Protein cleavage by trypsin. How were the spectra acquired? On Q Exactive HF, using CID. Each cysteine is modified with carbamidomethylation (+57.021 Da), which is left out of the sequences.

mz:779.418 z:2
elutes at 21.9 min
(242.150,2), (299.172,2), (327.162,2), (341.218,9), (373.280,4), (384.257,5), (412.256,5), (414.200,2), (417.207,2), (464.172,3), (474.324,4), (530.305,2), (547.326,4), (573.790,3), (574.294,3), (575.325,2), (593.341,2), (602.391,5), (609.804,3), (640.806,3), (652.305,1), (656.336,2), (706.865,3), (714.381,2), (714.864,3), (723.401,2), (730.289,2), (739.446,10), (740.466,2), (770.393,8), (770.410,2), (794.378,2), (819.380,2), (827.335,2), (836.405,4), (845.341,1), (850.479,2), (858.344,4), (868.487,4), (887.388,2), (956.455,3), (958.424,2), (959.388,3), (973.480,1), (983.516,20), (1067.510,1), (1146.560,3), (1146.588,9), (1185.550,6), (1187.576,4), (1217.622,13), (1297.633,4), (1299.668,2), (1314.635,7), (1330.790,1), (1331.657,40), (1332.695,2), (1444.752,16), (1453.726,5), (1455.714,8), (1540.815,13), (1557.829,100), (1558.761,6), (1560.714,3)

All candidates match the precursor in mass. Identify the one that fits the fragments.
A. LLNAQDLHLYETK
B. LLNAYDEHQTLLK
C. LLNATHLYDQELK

B (LLNAYDEHQTLLK). b and y ions matched: 7 for A, 17 for B and 7 for C.

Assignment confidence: very strong
Identified fragments: LNA internal = 299.172, b3 = 341.218, y3 = 373.280, a4 = 384.257, b4 = 412.256, y4 = 474.324, a5 = 547.326, y9^2+ = 573.790, y9^2+ iso1 = 574.294, b5 = 575.325, y5 = 602.391, b11-H2O^2+ = 640.806, y6 = 739.446, precursor-H2O^2+ = 770.410, b7 = 819.380, y7-H2O = 850.479, y7 = 868.487, b8 = 956.455, y8 = 983.516, y9 = 1146.588, b10 = 1185.550, y10 = 1217.622, y11-NH3 = 1314.635, y11 = 1331.657, y12 = 1444.752, precursor = 1557.829